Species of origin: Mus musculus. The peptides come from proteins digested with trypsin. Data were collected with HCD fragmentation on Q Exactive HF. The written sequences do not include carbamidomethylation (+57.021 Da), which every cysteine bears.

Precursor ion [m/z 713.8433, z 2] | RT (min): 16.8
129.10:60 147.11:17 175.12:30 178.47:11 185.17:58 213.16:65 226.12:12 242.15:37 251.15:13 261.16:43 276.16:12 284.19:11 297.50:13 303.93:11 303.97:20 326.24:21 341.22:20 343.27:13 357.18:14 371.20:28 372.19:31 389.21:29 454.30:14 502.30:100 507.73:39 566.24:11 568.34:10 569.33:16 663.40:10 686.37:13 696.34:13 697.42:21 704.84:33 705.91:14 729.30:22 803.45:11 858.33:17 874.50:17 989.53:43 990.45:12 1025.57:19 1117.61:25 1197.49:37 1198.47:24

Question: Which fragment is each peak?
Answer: 175.12: y1 | 566.24: y5 | 729.30: y6 | 858.33: y7 | 507.73: y8²⁺ | 213.16: b2 | 284.19: b3 | 569.33: b5 | 1197.49: y10-NH3 | 185.17: a2 | 704.84: p-H2O²⁺

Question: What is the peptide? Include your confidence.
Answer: LVAEREYGSCSR
How sure: almost certain, 99%

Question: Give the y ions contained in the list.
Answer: y1, y5, y6, y7 and y8.

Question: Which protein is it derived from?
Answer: Plectin (Plec, Q9QXS1), residues 1097 to 1108.